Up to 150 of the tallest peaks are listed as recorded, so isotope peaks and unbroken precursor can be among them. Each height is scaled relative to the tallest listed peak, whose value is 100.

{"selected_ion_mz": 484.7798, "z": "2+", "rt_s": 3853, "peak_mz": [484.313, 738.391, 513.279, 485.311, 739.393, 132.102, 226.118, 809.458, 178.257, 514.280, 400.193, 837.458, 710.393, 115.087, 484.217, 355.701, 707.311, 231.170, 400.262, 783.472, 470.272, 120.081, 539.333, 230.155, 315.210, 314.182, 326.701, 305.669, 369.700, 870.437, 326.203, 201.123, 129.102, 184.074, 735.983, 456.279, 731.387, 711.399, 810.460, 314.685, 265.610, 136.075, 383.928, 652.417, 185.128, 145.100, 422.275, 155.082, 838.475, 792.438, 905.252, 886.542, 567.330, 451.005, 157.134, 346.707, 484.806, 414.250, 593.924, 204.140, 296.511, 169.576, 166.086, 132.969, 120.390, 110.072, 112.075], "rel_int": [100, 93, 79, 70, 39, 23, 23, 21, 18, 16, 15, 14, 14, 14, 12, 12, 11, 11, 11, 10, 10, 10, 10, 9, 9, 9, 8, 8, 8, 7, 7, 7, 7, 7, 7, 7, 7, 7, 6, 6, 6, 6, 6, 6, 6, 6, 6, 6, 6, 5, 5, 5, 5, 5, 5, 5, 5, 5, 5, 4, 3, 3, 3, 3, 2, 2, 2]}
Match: DRQLPQVL (95%)
Modified residues: none
Theoretical neutral mass: 967.5451 Da
Matched intensity: 43%
Cleavages seen: 5 of 7
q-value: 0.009
Assigned peaks: y1 (132.102), y2 (231.170), y4 (456.279), b3 (400.193), b4 (513.279), b5++ (305.669), b6 (738.391), b6++ (369.700), b7 (837.458), a6 (710.393), a7 (809.458), int(PQ) (226.118), b4 M+1 (514.280), a6 M+1 (711.399), b6 M+1 (739.393), a7 M+1 (810.460)

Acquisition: The origin of the sample is Homo sapiens. Experimental condition: clinical group: acute myeloid leukemia; extract: HLA-bound peptides (immunoprecipitation). No protease was used to prepare these peptides. Frag. method: HCD.